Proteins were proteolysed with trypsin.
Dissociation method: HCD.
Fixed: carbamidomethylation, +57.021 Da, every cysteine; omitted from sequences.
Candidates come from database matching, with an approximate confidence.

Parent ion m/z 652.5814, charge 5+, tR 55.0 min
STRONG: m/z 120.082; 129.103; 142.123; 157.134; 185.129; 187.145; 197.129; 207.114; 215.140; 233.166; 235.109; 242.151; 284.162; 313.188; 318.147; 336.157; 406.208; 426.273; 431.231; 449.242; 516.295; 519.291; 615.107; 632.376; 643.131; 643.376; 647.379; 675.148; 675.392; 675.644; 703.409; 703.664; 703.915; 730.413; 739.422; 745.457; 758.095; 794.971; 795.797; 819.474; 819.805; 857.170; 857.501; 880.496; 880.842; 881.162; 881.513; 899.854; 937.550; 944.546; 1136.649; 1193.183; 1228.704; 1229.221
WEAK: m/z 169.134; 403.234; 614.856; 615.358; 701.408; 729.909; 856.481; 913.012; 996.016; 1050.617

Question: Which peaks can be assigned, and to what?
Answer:
406.208,y4
519.291,y5 +L
632.376,y6 +L
745.457,y7 +I
701.408,y13²⁺
729.909,y14²⁺ +G
880.496,y17²⁺ +STL
944.546,y18²⁺ +K
1050.617,y20²⁺ +LV
1136.649,y22²⁺ +GD
758.095,y22³⁺
1193.183,y23²⁺ +I
795.797,y23³⁺
1228.704,y24²⁺ +A
819.474,y24³⁺
857.170,y25³⁺ +I
880.842,y26³⁺ +A
899.854,y27³⁺ +G
937.550,y28³⁺ +I
215.140,b2 +LT
449.242,b4 +SF
615.358,y6-NH3
197.129,b2-H2O
284.162,b3-H2O
431.231,b4-H2O
187.145,a2
157.134,internal-AI-CO
185.129,internal-AI
207.114,internal-SF-CO
235.109,internal-SF
242.151,internal-IGA
313.188,internal-GAIA
318.147,internal-TSF-H2O
336.157,internal-TSF
120.082,Imm-F
730.413,y14²⁺ isotope
819.805,y24³⁺ isotope
857.501,y25³⁺ isotope

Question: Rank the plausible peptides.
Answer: LTSFIGAIAIGDLVKSTLGPKGMDKILLSSGR
How sure: 99%
Next best: nothing close